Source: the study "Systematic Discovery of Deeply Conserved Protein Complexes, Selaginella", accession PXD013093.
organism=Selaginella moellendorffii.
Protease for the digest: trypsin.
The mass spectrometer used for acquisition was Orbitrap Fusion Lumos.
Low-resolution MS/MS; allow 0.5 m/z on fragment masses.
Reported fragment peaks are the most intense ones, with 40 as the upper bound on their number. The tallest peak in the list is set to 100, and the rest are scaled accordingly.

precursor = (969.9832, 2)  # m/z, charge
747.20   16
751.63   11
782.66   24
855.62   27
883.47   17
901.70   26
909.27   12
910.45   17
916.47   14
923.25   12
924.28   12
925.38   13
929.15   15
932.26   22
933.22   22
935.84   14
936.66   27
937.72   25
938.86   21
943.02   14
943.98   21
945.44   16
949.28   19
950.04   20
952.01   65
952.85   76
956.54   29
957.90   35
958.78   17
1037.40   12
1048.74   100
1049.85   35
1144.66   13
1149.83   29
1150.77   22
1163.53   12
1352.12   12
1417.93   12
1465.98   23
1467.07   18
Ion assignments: 751.63 y7, 1048.74 y10 +PEA, 1149.83 y11 +T, 1465.98 y14 +DNS, 1049.85 y10 13C, 1150.77 y11 13C, 1467.07 y14 13C
Match: SSSLVDNSTPEASTTITTK
How sure: 90%
Other contenders: none
Modifications: none
Chemical formula: C79H135N21O35
Monoisotopic mass: 1937.9429 Da
Share of listed intensity explained: 25%
Cleavages seen: 4 of 18
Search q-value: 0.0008
Precursor neutral mass: 1937.952 Da
Residues the ladder does not order: S1-V5, D6-S8, P10-A12, S13-K19